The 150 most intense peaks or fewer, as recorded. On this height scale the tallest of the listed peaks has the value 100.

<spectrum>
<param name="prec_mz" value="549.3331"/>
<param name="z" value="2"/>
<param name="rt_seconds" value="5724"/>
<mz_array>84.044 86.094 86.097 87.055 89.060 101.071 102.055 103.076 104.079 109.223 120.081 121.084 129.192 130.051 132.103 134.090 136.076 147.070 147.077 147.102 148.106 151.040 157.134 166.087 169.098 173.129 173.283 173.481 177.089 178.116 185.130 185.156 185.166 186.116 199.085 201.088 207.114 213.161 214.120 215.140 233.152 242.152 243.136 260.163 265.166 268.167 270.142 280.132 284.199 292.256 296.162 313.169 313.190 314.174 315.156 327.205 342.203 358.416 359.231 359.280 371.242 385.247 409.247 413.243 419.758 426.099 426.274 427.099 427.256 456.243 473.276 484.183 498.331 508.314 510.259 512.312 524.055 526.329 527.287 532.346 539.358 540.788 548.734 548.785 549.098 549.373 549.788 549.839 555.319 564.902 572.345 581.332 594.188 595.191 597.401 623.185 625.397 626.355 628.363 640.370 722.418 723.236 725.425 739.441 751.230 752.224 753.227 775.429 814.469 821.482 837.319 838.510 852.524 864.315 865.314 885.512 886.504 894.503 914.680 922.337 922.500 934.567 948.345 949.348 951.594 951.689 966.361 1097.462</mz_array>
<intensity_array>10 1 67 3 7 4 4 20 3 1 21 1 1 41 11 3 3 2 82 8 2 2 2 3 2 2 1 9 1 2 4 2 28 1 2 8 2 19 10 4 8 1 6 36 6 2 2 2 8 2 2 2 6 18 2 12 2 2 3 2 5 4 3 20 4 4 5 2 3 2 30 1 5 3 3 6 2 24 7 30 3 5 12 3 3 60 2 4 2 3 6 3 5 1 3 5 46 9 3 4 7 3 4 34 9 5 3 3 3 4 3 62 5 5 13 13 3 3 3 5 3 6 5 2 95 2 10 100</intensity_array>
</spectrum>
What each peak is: 147.077 -> y1, 260.163 -> y2, 359.231 -> y3, 473.276 -> y4, 572.345 -> y5, 814.469 -> y7, 885.512 -> y8, 213.161 -> b2, 284.199 -> b3, 413.243 -> b4, 526.329 -> b5, 625.397 -> b6, 739.441 -> b7, 838.510 -> b8, 951.594 -> b9, 130.051 -> y1-NH3, 242.152 -> y2-H2O, 243.136 -> y2-NH3, 342.203 -> y3-NH3, 555.319 -> y5-NH3, 508.314 -> b5-H2O, 722.418 -> b7-NH3, 821.482 -> b8-NH3, 934.567 -> b9-NH3, 185.166 -> a2, 385.247 -> a4, 498.331 -> a5, 597.401 -> a6, 157.134 -> IA-CO internal, 185.130 -> IA internal, 201.088 -> AE internal, 214.120 -> VN internal, 296.162 -> IAE-H2O internal, 313.190 -> VNV internal, 314.174 -> IAE internal, 327.205 -> LVN internal, 426.274 -> LVNV internal, 427.256 -> IAEL internal, 84.044 -> imm. E-H2O, 86.097 -> imm. L/I, 87.055 -> imm. N, 101.071 -> imm. Q, 102.055 -> imm. E
Candidates:
* VIAELVNVLQ: firm, 99%
PTMs: none | Elemental formula: C50H88N12O15 | Mass error: +2.2 ppm | Bonds covered: 8 of 9 | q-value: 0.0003 | From protein: General transcription factor IIH subunit 5 (GTF2H5, Q6ZYL4) | Residues: 45-54 | Order not shown by the fragments: V1-I2

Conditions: The sample originates from Homo sapiens. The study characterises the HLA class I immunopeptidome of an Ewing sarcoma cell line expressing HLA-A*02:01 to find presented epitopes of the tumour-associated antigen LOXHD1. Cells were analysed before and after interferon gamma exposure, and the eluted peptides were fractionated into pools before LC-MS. Experimental condition: run type: fraction series; strain: SK-N-MC expressing HLA-A*02:01; material: cells; health: Ewing sarcoma; treatment: untreated; extract: HLA class I peptides (bb7.2 immunoprecipitation); fraction: 10. No enzymatic digestion preceded the measurement of these peptides. The instrument was Orbitrap Fusion.